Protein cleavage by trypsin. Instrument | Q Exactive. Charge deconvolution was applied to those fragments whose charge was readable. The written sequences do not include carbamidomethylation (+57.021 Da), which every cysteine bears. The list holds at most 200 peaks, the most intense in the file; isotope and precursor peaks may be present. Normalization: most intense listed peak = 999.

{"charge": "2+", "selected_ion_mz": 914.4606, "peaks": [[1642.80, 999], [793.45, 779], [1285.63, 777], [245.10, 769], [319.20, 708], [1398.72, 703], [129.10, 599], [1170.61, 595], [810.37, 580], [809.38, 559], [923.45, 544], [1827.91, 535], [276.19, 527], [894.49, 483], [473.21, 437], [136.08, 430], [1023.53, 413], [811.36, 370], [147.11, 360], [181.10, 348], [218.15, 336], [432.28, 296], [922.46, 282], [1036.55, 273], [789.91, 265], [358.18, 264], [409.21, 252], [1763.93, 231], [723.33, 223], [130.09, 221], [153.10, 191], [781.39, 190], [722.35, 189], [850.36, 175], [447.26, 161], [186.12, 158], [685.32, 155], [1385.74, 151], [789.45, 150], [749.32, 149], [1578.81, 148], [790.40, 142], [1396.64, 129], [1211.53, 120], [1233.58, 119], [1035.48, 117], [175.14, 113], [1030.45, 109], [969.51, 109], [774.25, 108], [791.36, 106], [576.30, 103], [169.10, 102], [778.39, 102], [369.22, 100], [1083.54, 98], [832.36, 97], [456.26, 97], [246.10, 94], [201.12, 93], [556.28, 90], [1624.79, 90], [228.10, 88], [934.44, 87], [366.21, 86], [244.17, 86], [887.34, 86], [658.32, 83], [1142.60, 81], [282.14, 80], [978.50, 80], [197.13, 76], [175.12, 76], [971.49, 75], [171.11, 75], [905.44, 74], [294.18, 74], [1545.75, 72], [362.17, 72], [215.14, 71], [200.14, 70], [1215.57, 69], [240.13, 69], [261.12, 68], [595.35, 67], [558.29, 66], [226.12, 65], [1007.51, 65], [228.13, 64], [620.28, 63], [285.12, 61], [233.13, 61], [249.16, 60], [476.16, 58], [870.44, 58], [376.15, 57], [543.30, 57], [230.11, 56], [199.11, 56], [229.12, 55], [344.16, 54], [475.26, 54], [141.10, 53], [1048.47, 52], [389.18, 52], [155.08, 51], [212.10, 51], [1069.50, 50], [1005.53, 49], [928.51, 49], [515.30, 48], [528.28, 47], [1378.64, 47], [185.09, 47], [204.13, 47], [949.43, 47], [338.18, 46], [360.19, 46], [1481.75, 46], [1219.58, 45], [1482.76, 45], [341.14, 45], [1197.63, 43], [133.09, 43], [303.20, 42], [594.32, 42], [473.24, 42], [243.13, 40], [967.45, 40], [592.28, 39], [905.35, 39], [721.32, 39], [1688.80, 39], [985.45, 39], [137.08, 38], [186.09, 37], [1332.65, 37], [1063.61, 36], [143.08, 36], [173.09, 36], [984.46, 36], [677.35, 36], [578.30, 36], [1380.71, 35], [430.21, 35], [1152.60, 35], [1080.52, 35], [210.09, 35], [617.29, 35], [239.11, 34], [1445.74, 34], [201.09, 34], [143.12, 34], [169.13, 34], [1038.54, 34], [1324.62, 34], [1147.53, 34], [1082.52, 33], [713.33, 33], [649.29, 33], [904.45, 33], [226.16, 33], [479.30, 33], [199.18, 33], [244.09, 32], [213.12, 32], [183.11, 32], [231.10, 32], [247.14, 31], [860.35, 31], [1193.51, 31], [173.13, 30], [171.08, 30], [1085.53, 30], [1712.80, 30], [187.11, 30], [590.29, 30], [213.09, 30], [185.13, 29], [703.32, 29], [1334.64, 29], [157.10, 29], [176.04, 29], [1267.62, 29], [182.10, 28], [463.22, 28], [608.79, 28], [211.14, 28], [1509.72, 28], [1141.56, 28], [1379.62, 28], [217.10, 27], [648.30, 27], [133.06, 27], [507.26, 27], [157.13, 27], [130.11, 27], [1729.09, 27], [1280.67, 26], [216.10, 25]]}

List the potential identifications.
1) GKPM(+15.99)LDFETPTYITAK - 0.99

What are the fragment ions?
129.10 = y1-18; 130.09 = y1-17; 130.11 = y1-18 isotope; 136.08 = immonium Y; 137.08 = immonium Y isotope; 147.11 = y1; 155.08 = internal TA-18; 169.10 = b2-17; 171.11 = internal TP-28; 173.09 = internal TA; 181.10 = internal TP-18; 182.10 = internal TP-18 isotope; 186.12 = b2; 197.13 = internal IT-18; 199.11 = internal TP; 200.14 = y2-18; 201.12 = y2-17; 213.09 = internal ET-18; 215.14 = internal IT; 217.10 = internal PM(+15.99)-28; 218.15 = y2; 226.16 = internal KP; 229.12 = internal LD; 231.10 = internal ET; 245.10 = internal PM(+15.99); 246.10 = internal PM(+15.99) isotope; 319.20 = y3; 344.16 = internal PTY-18; 358.18 = internal PM(+15.99)L; 362.17 = internal PTY; 366.21 = b4-64; 376.15 = internal M(+15.99)LD; 430.21 = b4; 432.28 = y4; 463.22 = internal TPTY; 473.21 = internal PM(+15.99)LD; 475.26 = internal PTYI; 479.30 = b5-64; 515.30 = a5; 543.30 = b5; 576.30 = internal PTYIT; 594.32 = b6-64; 595.35 = y5; 617.29 = b11^2; 620.28 = internal PM(+15.99)LDF; 658.32 = b6; 749.32 = internal PM(+15.99)LDFE; 793.45 = y7; 870.44 = b8-64; 894.49 = y8; 934.44 = b8; 1005.53 = y9-18; 1023.53 = y9; 1035.48 = b9; 1152.60 = y10-18; 1170.61 = y10; 1215.57 = b11-18; 1233.58 = b11; 1267.62 = y11-18; 1285.63 = y11; 1332.65 = b12-64; 1378.64 = b12-18; 1379.62 = b12-17; 1380.71 = y12-18; 1396.64 = b12; 1398.72 = y12; 1445.74 = b13-64; 1481.75 = a13; 1482.76 = a13 isotope; 1509.72 = b13; 1545.75 = y13; 1578.81 = y14-64; 1624.79 = y14-18; 1642.80 = y14; 1827.91 = precursor

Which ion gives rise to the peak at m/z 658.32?
Ion b6 is the peak at m/z 658.32: the first 6 residues (GKPMLD), charge 1+.